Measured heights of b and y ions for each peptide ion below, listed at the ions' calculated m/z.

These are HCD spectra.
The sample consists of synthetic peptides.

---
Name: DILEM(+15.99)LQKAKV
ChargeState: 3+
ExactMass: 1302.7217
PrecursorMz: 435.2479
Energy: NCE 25
mz: [118.086, 229.118, 246.181, 317.218, 342.202, 417.249, 445.313, 481.771, 538.313, 573.372, 594.855, 686.456, 833.491]
height: [2, 15, 2, 1, 1, 4, 1, 16, 100, 1, 1, 1, 1]
assignment: ["y1", "b2", "y2", "y3", "b3", "y7 2+", "y4", "y8 2+", "y9 2+", "y5", "y10 2+", "y6", "y7"]

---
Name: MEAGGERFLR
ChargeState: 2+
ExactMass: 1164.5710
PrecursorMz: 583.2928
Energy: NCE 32
mz: [175.119, 261.090, 288.203, 332.127, 389.149, 389.222, 417.733, 435.271, 453.251, 517.773, 591.373, 731.314, 834.458, 878.383, 905.495, 991.467, 1034.538]
height: [76, 39, 4, 7, 2, 2, 4, 13, 100, 9, 4, 3, 5, 5, 10, 18, 3]
assignment: ["y1", "b2", "y2", "b3", "b4", "y6 2+", "y7 2+", "y3", "y8 2+", "y9 2+", "y4", "b7", "y7", "b8", "y8", "b9", "y9"]

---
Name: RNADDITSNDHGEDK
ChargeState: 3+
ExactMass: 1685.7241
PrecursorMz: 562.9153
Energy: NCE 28
mz: [147.113, 262.140, 286.625, 293.135, 342.188, 343.167, 350.648, 391.182, 393.691, 407.670, 448.204, 451.186, 457.215, 501.710, 551.742, 558.252, 572.242, 585.263, 615.765, 620.271, 648.782, 685.326, 700.290, 713.303, 765.819, 770.817, 786.374, 814.333, 873.406, 901.365, 987.449, 1002.412, 1102.476]
height: [11, 26, 3, 10, 1, 2, 3, 1, 17, 7, 12, 18, 9, 25, 2, 18, 100, 15, 3, 9, 6, 54, 11, 46, 1, 38, 12, 19, 4, 37, 3, 28, 9]
assignment: ["y1", "y2", "b5 2+", "y5 2+", "b3", "b6 2+", "y6 2+", "y3", "b7 2+", "y7 2+", "y4", "y8 2+", "b4", "y9 2+", "b10 2+", "y10 2+", "b5", "y5", "y11 2+", "b11 2+", "b12 2+", "b6", "y6", "b13 2+", "y14 2+", "b14 2+", "b7", "y7", "b8", "y8", "b9", "y9", "b10"]

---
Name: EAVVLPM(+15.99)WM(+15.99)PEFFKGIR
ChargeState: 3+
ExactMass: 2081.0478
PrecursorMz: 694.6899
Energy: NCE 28
mz: [175.119, 201.087, 300.155, 345.224, 399.224, 448.753, 473.319, 497.279, 512.308, 570.797, 620.388, 663.837, 737.354, 767.456, 785.881, 842.423, 891.957, 896.499, 941.491, 942.475, 993.552, 1140.587, 1326.666]
height: [2, 14, 17, 2, 10, 1, 1, 3, 4, 1, 1, 3, 3, 2, 100, 22, 8, 1, 2, 1, 14, 1, 3]
assignment: ["y1", "b2", "b3", "y3", "b4", "y7 2+", "y4", "y8 2+", "b5", "y9 2+", "y5", "y10 2+", "y11 2+", "y6", "y12 2+", "y13 2+", "y14 2+", "y7", "y15 2+", "b8", "y8", "y9", "y10"]

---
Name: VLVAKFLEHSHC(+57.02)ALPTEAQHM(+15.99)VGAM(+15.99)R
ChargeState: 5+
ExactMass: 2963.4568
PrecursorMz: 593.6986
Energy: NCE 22
mz: [175.119, 213.160, 312.228, 348.662, 393.191, 417.191, 450.213, 453.876, 474.583, 481.221, 491.571, 498.262, 516.739, 535.957, 549.281, 568.308, 581.261, 601.991, 631.356, 631.784, 643.291, 668.684, 680.311, 696.317, 711.370, 711.372, 736.853, 746.890, 772.371, 803.432, 818.709, 833.376]
height: [1, 13, 1, 1, 1, 2, 2, 43, 6, 1, 3, 36, 5, 35, 2, 2, 7, 1, 3, 8, 1, 1, 100, 2, 2, 2, 3, 32, 1, 23, 1, 1]
assignment: ["y1", "b2", "b3", "y6 2+", "y3", "y7 2+", "y4", "y12 3+", "b12 3+", "y8 2+", "y13 3+", "b13 3+", "y9 2+", "b14 3+", "y5", "b15 3+", "y10 2+", "b16 3+", "b11 2+", "y11 2+", "y17 3+", "b18 3+", "y12 2+", "y6", "b19 3+", "b12 2+", "y13 2+", "b13 2+", "y14 2+", "b14 2+", "y21 3+", "y7"]

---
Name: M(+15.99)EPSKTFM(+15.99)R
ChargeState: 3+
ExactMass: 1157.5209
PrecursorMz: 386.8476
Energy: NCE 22
mz: [175.119, 235.115, 277.085, 285.639, 322.154, 349.686, 374.138, 393.202, 441.729, 469.223, 506.250, 570.270, 698.365, 785.397]
height: [2, 1, 9, 2, 3, 3, 1, 6, 100, 5, 4, 7, 2, 3]
assignment: ["y1", "y3 2+", "b2", "y4 2+", "y2", "y5 2+", "b3", "y6 2+", "y7 2+", "y3", "y8 2+", "y4", "y5", "y6"]

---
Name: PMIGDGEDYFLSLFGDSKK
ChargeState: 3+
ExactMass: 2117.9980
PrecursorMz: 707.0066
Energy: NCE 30
mz: [147.113, 229.101, 275.208, 341.182, 342.185, 362.240, 397.724, 441.240, 497.782, 514.233, 534.288, 681.357, 700.297, 794.441, 803.393, 815.324, 881.473, 889.418, 945.960, 978.387, 994.557, 1011.480, 1125.456, 1141.625, 1419.715]
height: [14, 56, 5, 5, 11, 19, 7, 8, 5, 11, 41, 79, 7, 42, 18, 44, 100, 41, 58, 49, 52, 22, 34, 23, 6]
assignment: ["y1", "b2", "y2", "y6 2+", "b3", "y3", "y7 2+", "y8 2+", "y9 2+", "b5", "y5", "y6", "b7", "y7", "y14 2+", "b8", "y8", "y16 2+", "y17 2+", "b9", "y9", "y18 2+", "b10", "y10", "y12"]

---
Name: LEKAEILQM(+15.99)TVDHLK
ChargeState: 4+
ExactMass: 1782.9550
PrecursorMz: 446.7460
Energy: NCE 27
mz: [147.113, 243.134, 256.645, 260.197, 286.158, 306.179, 329.836, 342.700, 356.703, 367.530, 371.229, 397.256, 399.242, 405.225, 430.221, 463.271, 494.250, 512.283, 514.617, 536.789, 546.624, 550.792, 557.631, 571.309, 587.313, 611.351, 671.855, 684.393, 707.374, 712.399, 797.477, 859.434, 925.535, 987.493]
height: [31, 27, 6, 22, 6, 5, 3, 11, 10, 14, 6, 34, 14, 4, 29, 18, 41, 85, 9, 9, 9, 51, 21, 80, 3, 56, 5, 100, 10, 58, 19, 30, 5, 5]
assignment: ["y1", "b2", "y4 2+", "y2", "b5 2+", "y5 2+", "y8 3+", "b6 2+", "y6 2+", "y9 3+", "b3", "y3", "b7 2+", "y10 3+", "y7 2+", "b8 2+", "y8 2+", "y4", "y13 3+", "b9 2+", "b14 3+", "y9 2+", "y14 3+", "b5", "b10 2+", "y5", "y11 2+", "b6", "y12 2+", "y6", "b7", "y7", "b8", "y8"]

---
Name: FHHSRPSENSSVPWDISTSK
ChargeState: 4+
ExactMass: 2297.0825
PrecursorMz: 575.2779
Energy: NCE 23
mz: [147.113, 234.145, 268.158, 285.135, 325.671, 335.193, 364.837, 422.225, 422.859, 467.237, 488.232, 489.731, 516.772, 535.309, 546.752, 550.259, 590.268, 633.784, 650.336, 660.825, 665.327, 683.318, 731.845, 762.379, 824.884, 836.415, 882.398, 933.468]
height: [1, 1, 1, 7, 1, 1, 1, 5, 1, 100, 1, 1, 1, 6, 2, 1, 6, 37, 17, 1, 2, 44, 1, 1, 1, 10, 3, 32]
assignment: ["y1", "y2", "y5 2+", "b2", "y6 2+", "y3", "b9 3+", "y4", "b11 3+", "y8 2+", "b13 3+", "b8 2+", "y9 2+", "y5", "b9 2+", "b14 3+", "b10 2+", "b11 2+", "y6", "y12 2+", "b5", "b12 2+", "b13 2+", "b6", "b14 2+", "y7", "b15 2+", "y8"]

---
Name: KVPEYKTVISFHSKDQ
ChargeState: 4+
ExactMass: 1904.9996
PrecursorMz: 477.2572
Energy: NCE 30
mz: [147.076, 228.171, 262.103, 307.648, 373.216, 381.182, 424.698, 430.566, 454.266, 481.241, 484.921, 530.775, 560.286, 581.299, 593.309, 614.289, 617.329, 645.346, 726.878, 745.424, 761.358, 791.399, 848.390, 961.474, 1060.542, 1161.590]
height: [17, 9, 3, 16, 1, 3, 7, 1, 8, 20, 15, 10, 100, 22, 14, 15, 5, 9, 9, 2, 6, 4, 12, 7, 2, 1]
assignment: ["y1", "b2", "y2", "y5 2+", "b6 2+", "y6 2+", "y7 2+", "y11 3+", "b4", "y8 2+", "y12 3+", "y9 2+", "y14 3+", "y10 2+", "y15 3+", "y5", "b5", "y11 2+", "y12 2+", "b6", "y6", "y13 2+", "y7", "y8", "y9", "y10"]

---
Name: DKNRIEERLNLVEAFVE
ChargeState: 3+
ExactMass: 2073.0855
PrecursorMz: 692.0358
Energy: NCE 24
mz: [148.060, 247.129, 394.197, 465.234, 634.839, 691.381, 740.915, 805.436, 806.429, 840.955, 914.489, 964.023]
height: [29, 20, 2, 1, 1, 24, 4, 10, 1, 43, 100, 41]
assignment: ["y1", "y2", "y3", "y4", "b10 2+", "b11 2+", "b12 2+", "b13 2+", "y7", "b14 2+", "b15 2+", "b16 2+"]